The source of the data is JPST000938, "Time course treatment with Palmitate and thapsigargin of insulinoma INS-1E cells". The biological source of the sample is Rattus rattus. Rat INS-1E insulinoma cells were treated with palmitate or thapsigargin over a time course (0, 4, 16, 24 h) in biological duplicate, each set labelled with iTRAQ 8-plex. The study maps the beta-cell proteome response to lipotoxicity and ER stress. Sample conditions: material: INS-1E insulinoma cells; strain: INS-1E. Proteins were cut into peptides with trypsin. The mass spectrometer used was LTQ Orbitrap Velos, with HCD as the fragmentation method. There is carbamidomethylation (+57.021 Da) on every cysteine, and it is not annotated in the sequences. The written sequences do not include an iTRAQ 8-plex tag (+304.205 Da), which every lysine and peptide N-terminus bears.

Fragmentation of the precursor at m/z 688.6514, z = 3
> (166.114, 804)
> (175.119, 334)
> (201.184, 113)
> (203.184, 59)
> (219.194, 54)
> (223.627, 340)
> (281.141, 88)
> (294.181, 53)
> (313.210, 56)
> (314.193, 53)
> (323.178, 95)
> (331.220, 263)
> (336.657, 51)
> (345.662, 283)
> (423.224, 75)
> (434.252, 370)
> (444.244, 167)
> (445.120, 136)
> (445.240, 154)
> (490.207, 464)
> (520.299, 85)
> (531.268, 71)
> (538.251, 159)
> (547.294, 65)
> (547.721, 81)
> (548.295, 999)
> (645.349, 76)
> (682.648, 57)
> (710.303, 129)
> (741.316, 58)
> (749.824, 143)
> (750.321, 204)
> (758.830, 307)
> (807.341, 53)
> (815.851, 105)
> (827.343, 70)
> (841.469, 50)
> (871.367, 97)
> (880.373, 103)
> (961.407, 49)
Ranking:
* ENPPVEDSSDEDDRR: high, 99%
Modified residues: only the fixed ones | Theoretical neutral mass: 2062.9346 Da | Error: -1.1 ppm | Bonds covered: 11 of 14 | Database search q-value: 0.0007 | Neutral mass: 2062.932 Da
Fragment ions: y1 = 175.12, y2 = 331.22, y2^2 = 166.11, y3^2 = 223.63, y4^2 = 281.14, y5^2 = 345.66, y8^2 = 490.21, y9^2 = 547.72, y12^2 = 710.30, y13^2 = 758.83, y14^2 = 815.85, b1 = 434.25, b2 = 548.30, b3 = 645.35, b5 = 841.47, y2-18 = 313.21, y2-17 = 314.19, y5-18^2 = 336.66, y13-18^2 = 749.82, y13-17^2 = 750.32, y14-17^2 = 807.34, b2-17 = 531.27, a2 = 520.30, precursor-18^3 = 682.65, int(PPV) = 294.18, int(PPVE) = 423.22, int(PPVED) = 538.25